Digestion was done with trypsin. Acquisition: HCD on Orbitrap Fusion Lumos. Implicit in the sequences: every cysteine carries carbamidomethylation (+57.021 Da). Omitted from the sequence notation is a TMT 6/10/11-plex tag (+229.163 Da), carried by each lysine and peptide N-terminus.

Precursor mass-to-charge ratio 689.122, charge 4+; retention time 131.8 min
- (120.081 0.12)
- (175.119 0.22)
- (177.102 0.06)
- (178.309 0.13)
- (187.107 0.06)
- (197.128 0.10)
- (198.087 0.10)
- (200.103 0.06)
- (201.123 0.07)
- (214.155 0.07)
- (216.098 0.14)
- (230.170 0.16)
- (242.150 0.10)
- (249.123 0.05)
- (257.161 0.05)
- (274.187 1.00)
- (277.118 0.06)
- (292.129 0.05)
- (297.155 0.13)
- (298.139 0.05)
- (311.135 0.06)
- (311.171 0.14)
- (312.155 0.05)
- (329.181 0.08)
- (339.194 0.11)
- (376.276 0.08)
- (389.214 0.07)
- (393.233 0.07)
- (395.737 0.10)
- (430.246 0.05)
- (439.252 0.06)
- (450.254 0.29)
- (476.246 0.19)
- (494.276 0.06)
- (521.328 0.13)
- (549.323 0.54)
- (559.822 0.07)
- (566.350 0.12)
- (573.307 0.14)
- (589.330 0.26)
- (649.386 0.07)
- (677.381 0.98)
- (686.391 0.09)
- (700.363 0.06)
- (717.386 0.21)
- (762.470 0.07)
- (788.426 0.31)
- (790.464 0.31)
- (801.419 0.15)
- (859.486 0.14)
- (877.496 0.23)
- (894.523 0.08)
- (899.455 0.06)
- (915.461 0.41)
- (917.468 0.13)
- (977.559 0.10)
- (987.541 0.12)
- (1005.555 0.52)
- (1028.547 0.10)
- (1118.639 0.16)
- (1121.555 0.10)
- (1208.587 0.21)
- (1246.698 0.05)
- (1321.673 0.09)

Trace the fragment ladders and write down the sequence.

Precursor: m/z 689.122; charge: 4+; neutral mass: 2752.459 Da.

y-ion ladder, read starting at the C-terminus, from H2O plus a proton (19.018):
y1 175.119: +156.101 = R
y2 274.187: +99.068 = V
y3 389.214: +115.027 = D
y4 476.246: +87.032 = S
y5 589.330: +113.084 = L/I
y6 717.386: +128.056 = Q
y7 788.426: +71.040 = A
y8 917.468: +129.042 = E
y10 1121.555: +204.087 = a gap that fits F + G (order open)
y11 1208.587: +87.032 = S
y12 1321.673: +113.086 = L/I
Last y -> MH+ (whole peptide): 1431.79 = a gap, not read here

Here is the b series, read from the N-terminus and starting from a proton (1.007):
b1 393.233: +392.226 = Y with the terminal +229.16
b2 450.254: +57.021 = G
b3 549.323: +99.069 = V
b4 677.381: +128.058 = Q
b5 790.464: +113.083 = L/I
b6 877.496: +87.032 = S
b7 1005.555: +128.059 = Q
b8 1118.639: +113.084 = L/I
b9 1246.698: +128.059 = Q

From b 1246.698, y 1321.673 and the neutral mass: 186.10 = a gap that fits S + V (order open)

Reading, N- to C-terminus: YGVQLSQLQ[186.10 Da]LS[204.087 Da]EAQLSDVR (unresolved stretches are given as masses). Each L may be isoleucine.

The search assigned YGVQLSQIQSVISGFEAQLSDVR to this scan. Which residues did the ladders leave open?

186.10 Da is SV, whose residues add up to 186.100.
204.087 Da is GF, whose residues add up to 204.090.
Peptide mass: 2752.460 Da (calculated).

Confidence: 99%
Explained peaks:
* 120.081 = imm. F
* 175.119 = y1
* 187.107 = int SV
* 198.087 = int SQ-H2O
* 200.103 = int AQ
* 201.123 = int LS
* 214.155 = int QL-CO
* 216.098 = int SQ
* 230.170 = cleaved tag
* 242.150 = int QL
* 249.123 = int FE-CO
* 257.161 = y2-NH3
* 274.187 = y2
* 277.118 = int FE
* 292.129 = int SGF
* 311.171 = int QLS-H2O
* 329.181 = int QLS
* 389.214 = y3
* 393.233 = b1
* 450.254 = b2
* 476.246 = y4
* 521.328 = a3
* 549.323 = b3
* 589.330 = y5
* 649.386 = a4
* 677.381 = b4
* 700.363 = y6-NH3
* 717.386 = y6
* 762.470 = a5
* 788.426 = y7
* 790.464 = b5
* 859.486 = b6-H2O
* 877.496 = b6
* 899.455 = y8-H2O
* 917.468 = y8
* 977.559 = a7
* 987.541 = b7-H2O
* 1005.555 = b7
* 1118.639 = b8
* 1121.555 = y10
* 1208.587 = y11
* 1246.698 = b9
* 1321.673 = y12